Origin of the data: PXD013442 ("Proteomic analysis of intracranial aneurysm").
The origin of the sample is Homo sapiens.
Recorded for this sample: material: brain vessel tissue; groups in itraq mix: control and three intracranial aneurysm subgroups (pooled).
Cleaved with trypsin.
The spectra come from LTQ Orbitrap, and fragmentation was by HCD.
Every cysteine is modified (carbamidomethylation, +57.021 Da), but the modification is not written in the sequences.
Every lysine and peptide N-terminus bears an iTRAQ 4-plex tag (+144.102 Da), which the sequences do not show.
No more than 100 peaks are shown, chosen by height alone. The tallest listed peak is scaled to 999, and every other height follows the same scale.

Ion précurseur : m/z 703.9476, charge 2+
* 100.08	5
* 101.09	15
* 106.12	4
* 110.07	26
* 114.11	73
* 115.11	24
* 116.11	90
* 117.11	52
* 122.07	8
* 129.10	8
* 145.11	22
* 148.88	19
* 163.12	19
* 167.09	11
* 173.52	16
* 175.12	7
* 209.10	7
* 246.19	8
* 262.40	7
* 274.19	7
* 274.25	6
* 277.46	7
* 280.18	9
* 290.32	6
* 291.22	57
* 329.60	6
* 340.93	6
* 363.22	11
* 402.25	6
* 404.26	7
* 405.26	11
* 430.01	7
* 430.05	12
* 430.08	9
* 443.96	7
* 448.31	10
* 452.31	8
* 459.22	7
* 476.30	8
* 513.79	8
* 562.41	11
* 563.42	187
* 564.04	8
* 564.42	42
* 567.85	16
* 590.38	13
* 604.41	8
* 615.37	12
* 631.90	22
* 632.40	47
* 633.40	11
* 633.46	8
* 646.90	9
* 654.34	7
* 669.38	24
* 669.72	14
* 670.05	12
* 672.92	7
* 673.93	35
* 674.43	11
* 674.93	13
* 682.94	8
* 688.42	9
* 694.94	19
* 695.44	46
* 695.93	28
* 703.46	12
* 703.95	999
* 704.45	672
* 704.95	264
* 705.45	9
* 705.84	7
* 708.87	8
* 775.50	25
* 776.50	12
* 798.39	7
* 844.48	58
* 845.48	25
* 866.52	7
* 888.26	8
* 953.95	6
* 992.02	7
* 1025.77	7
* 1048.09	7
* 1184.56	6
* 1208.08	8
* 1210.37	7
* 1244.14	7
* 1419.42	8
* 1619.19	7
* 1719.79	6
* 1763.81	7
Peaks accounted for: 114.11 (tag reporter); 115.11 (tag reporter); 116.11 (tag reporter); 117.11 (tag reporter); 145.11 (cleaved tag); 274.19 (y1-NH3+); 291.22 (y1+); 363.22 (b2+); 448.31 (a3+); 476.30 (b3+); 563.42 (y2+); 564.42 (y2+ isotope); 604.41 (a4+); 615.37 (b4-NH3+); 632.40 (b4+); 633.40 (b4+ isotope); 694.94 (prec-H2O++); 695.44 (prec-NH3++); 703.95 (prec++); 704.45 (prec++ isotope); 704.95 (prec++ 2nd isotope); 705.45 (prec++ 3rd isotope); 775.50 (y4+); 776.50 (y4+ isotope); 844.48 (b6+); 845.48 (b6+ isotope)
First choice: FAIRPDKK - 95%
Theoretical neutral mass: 1405.8771 Da; Cleavages seen: 5 of 7; Taxon: Homo sapiens; Measured neutral mass: 1405.881 Da; Order not shown by the fragments: F1-A2, P5-D6